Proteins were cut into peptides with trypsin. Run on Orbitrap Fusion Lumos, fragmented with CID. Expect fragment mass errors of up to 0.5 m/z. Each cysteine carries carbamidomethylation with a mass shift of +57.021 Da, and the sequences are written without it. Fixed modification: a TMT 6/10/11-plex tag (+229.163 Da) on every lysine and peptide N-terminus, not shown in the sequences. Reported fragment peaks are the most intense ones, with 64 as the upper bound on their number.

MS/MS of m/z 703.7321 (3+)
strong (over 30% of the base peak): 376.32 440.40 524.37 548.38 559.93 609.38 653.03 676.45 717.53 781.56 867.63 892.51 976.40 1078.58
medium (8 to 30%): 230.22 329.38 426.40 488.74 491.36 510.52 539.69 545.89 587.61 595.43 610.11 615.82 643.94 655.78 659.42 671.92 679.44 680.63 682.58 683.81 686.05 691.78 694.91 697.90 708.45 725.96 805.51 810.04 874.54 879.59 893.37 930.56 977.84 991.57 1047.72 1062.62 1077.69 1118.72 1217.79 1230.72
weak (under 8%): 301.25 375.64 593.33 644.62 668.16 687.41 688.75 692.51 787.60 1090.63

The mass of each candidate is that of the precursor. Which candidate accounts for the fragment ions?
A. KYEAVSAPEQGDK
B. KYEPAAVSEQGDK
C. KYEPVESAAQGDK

KYEPAAVSEQGDK, listed as B. In terms of matched b and y ions, the counts are 17 for A, 28 for B and 17 for C.

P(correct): 0.99
Labelled peaks:
376.32 y1+
491.36 y2+
548.38 y3+
676.45 y4+
805.51 y5+
892.51 y6+
991.57 y7+
1062.62 y8+
1230.72 y10+
615.82 y10++
680.63 y11++
587.61 b1+
879.59 b3+
440.40 b3++
1047.72 b5+
524.37 b5++
1118.72 b6+
559.93 b6++
1217.79 b7+
609.38 b7++
653.03 b8++
717.53 b9++
781.56 b10++
810.04 b11++
867.63 b12++
659.42 y4-NH3+
787.60 y5-H2O+
874.54 y6-H2O+
643.94 b8-H2O++
708.45 b9-H2O++
697.90 precursor-H2O+++
893.37 y6+ M+1